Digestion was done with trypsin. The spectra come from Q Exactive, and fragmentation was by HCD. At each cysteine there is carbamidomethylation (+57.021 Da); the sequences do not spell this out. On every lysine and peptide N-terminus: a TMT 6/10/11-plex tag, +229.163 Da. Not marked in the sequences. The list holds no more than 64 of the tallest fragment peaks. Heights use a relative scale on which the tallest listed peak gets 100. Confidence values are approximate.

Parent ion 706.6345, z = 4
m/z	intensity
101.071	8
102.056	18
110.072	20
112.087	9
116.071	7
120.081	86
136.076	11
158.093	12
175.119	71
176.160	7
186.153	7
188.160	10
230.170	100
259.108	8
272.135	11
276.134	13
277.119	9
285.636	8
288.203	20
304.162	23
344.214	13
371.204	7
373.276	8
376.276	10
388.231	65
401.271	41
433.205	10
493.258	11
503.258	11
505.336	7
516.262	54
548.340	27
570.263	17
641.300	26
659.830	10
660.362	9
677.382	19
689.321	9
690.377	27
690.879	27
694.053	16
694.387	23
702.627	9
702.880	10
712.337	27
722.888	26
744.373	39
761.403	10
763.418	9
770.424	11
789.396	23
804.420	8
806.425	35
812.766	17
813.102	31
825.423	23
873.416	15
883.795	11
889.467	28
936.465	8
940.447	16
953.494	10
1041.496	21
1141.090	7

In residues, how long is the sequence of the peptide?
It contains 19 residues.

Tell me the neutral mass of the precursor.
2822.509 Da, the result of (m/z minus 1.00728) times 4.

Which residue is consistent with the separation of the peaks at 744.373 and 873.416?
With a residue mass of 129.043, glutamate (E) matches the gap of 129.043.

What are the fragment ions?
* 175.119 = y1+ +R
* 388.231 = y3+ +VN
* 503.258 = y4+ +D
* 689.321 = y6+ +GE
* 690.377 = y10++
* 694.053 = y14+++
* 344.214 = b1+ +N
* 516.262 = b3+ +GD
* 744.373 = b5+ +LD
* 873.416 = b6+ +E
* 722.888 = b9++ +VKD
* 804.420 = b10++ +Y
* 889.467 = b12++ +VA
* 812.766 = b16+++
* 158.093 = y1-NH3+
* 272.135 = y2-NH3+
* 371.204 = y3-NH3+
* 102.056 = imm(E)
* 112.087 = imm(R-NH3)
* 136.076 = imm(Y)
* 230.170 = whole tag
* 690.879 = y10++ 13C
* 694.387 = y14+++ 13C
* 813.102 = b16+++ 13C

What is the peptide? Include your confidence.
NGDLDEVKDYVAKGEDVNR 99%

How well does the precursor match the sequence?
Theoretical m/z 706.6327; mass error +2.5 ppm.

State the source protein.
Myotrophin (Mtpn, P62774), residues 12 to 30.

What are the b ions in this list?
b1, b3, b5, b6, b9, b10, b12 and b16.